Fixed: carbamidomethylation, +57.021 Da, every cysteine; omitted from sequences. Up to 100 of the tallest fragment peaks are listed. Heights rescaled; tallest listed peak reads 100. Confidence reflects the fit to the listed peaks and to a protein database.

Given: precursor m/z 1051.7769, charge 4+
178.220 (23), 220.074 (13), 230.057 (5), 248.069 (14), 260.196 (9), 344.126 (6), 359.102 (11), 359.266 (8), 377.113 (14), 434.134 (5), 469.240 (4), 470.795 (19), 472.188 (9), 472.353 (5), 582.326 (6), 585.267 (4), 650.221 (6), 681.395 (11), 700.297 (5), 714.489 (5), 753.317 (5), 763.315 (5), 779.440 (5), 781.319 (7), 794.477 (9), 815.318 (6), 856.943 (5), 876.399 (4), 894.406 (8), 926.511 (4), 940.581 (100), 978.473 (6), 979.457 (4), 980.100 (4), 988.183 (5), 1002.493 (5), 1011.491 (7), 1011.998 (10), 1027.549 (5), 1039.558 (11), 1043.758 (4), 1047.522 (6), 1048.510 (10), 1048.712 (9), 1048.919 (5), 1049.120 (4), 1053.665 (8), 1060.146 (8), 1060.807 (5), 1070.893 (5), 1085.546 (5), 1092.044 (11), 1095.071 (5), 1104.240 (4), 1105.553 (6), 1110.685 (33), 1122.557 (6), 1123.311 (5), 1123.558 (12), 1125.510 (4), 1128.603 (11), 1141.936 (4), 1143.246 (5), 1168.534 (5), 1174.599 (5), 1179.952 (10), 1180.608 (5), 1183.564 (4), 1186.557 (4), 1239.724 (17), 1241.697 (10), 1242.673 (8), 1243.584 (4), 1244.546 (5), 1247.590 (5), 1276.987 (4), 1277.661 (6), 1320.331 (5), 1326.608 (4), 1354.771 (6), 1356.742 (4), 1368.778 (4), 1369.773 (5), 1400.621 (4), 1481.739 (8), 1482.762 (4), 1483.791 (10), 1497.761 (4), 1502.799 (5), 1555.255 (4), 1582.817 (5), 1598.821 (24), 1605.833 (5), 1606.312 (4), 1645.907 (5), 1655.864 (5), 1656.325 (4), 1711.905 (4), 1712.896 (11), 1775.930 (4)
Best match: CSEGSFLLTTFPRPVTVEPMDQLDDEEGLPEK[GG]LVIK
Est. probability: 0.99
Modified residues: a diglycine remnant of ubiquitin on K32 | Formula: C185H295N45O62S2 | Monoisotopic mass: 4203.0756 Da | Mass error: +0.7 ppm | Cleavages seen: 19 of 35 | Protein's organism: Homo sapiens
Ion assignments:
260.196 → y2
359.266 → y3
472.353 → y4
714.489 → y5
940.581 → y7
470.795 → y7 2+
1053.665 → y8
1110.685 → y9
1239.724 → y10
1368.778 → y11
1483.791 → y12
1598.821 → y13
1711.905 → y14
1092.044 → y18 2+
1655.864 → y28 2+
1104.240 → y28 3+
1141.936 → y29 3+
248.069 → b2
377.113 → b3
434.134 → b4
781.319 → b7
894.406 → b8
1243.584 → b11
1011.491 → b18 2+
230.057 → b2-H2O
359.102 → b3-H2O
650.221 → b6-H2O
763.315 → b7-H2O
876.399 → b8-H2O
1002.493 → b18-H2O 2+
220.074 → a2
1047.522 → parent-NH3 4+
344.126 → internal-PMD
469.240 → internal-PEK[GG]
472.188 → internal-PMDQ
582.326 → internal-LPEK[GG]
585.267 → internal-PMDQL
681.395 → internal-PEK[GG]LV
700.297 → internal-PMDQLD
794.477 → internal-PEK[GG]LVI
1011.998 → b18 2+ M+1
1369.773 → y11 M+1

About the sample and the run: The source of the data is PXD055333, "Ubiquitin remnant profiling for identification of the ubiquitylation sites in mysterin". Organism(s): Homo sapiens. Recorded for this sample: strain: HEK293T; material: cells; genotype: mysterin RING finger mutant (H4014N) overexpression; extract: K-ε-GG ubiquitin remnant peptide enrichment. The peptides result from digestion with trypsin. Instrument: Orbitrap Fusion Lumos; fragmentation: HCD.